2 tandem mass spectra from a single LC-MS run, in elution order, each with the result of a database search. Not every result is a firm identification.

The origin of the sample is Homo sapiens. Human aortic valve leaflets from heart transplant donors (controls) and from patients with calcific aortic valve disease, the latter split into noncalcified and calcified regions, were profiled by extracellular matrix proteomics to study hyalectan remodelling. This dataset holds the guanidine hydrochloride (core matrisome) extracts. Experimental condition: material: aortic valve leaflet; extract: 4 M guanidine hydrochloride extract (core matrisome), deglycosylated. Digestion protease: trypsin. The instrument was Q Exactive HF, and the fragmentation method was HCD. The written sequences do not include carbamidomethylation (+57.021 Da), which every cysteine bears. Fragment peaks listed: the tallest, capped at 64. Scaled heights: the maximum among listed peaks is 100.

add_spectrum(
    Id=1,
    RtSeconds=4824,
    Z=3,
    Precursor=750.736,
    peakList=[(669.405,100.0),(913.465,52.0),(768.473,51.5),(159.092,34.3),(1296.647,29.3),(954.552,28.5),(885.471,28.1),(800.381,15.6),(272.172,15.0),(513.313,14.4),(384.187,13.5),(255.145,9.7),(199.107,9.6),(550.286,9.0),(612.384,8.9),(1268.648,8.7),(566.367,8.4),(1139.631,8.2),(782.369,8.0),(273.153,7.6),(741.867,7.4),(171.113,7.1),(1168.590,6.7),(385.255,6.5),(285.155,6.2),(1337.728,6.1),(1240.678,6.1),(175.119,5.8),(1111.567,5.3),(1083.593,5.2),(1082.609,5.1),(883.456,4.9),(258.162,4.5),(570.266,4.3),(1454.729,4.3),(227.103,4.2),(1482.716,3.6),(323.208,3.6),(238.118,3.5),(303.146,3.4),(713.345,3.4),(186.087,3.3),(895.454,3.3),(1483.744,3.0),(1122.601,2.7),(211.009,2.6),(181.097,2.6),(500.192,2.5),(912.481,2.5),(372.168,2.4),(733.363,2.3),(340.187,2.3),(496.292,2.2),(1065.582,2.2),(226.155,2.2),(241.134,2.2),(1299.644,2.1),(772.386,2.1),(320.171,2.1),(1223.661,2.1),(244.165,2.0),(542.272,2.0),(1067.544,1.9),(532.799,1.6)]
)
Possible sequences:
1. YRLN(+0.98)YSLPTGQWVGVQLPR picked at isotope +2 (probable)
2. YRLNYSLPTGQWVGVQLPR picked at isotope +3 (outside chance)
Modified residues: deamidation on N4 | Chemical formula: C104H158N28O28 | Organism: Homo sapiens | Order taken from the database: Y1-R2, L3-L7
Labelled peaks for the leading candidate: 159.092 is W immonium, 171.113 is PT-CO internal, 175.119 is y(1), 181.097 is PT-H2O internal, 186.087 is GQ internal, 199.107 is PT internal, 255.145 is y(2)-NH3, 272.172 is y(2), 285.155 is GVQ internal, 303.146 is b(2)-NH3, 320.171 is b(2), 372.168 is GQW internal, 384.187 is PTGQ internal, 385.255 is y(3), 496.292 is y(4)-NH3, 513.313 is y(4), 570.266 is PTGQW internal, 612.384 is y(5), 669.405 is y(6), 768.473 is y(7), 954.552 is y(8), 1065.582 is y(9)-NH3, 1082.609 is y(9), 1122.601 is y(10)-NH3, 1139.631 is y(10), 1223.661 is y(11)-NH3, 1240.678 is y(11), 1337.728 is y(12)

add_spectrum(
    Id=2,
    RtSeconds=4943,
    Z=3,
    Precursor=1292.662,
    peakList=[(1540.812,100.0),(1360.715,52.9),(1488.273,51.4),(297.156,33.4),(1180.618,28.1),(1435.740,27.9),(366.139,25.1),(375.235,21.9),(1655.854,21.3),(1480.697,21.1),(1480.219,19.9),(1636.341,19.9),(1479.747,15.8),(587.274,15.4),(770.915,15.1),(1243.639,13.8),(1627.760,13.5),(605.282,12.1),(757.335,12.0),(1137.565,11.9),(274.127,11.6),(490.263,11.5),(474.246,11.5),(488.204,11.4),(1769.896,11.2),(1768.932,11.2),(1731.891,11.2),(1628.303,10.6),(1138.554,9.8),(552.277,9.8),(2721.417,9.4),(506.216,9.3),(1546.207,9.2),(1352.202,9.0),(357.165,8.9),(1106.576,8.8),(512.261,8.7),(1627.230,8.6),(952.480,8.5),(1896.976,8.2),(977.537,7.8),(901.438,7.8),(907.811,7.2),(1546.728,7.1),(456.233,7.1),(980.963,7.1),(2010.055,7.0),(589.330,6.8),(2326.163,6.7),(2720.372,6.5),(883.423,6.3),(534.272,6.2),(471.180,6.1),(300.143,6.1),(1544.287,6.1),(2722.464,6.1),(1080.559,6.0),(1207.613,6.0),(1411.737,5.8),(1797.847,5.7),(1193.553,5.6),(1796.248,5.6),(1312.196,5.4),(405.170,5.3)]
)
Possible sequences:
1. GVN(+0.98)VTMPAQPGTPPLSSTQLQIDPSLHEFQLVDLSR picked at isotope +2 (favoured)
2. GVNVTMPAQPGTPPLSSTQLQIDPSLHEFQLVDLSR picked at isotope +3 (outside chance)
Organism: Homo sapiens
Labelled peaks for the leading candidate: 297.156 is PAQ internal, 375.235 is y(3), 490.263 is y(4), 552.277 is PAQPGT internal, 589.330 is y(5), 770.915 is y(13)++, 977.537 is y(8), 1106.576 is y(9), 1243.639 is y(10), 1312.196 is y(23)++, 1352.202 is y(24)-NH3++, 1360.715 is y(24)++, 1479.747 is y(27)-NH3++, 1488.273 is y(27)++, 1540.812 is y(13), 1636.341 is y(30)++, 1655.854 is y(14), 1768.932 is y(15), 1896.976 is y(16), 2010.055 is y(17), 2326.163 is y(20), 2720.372 is y(24)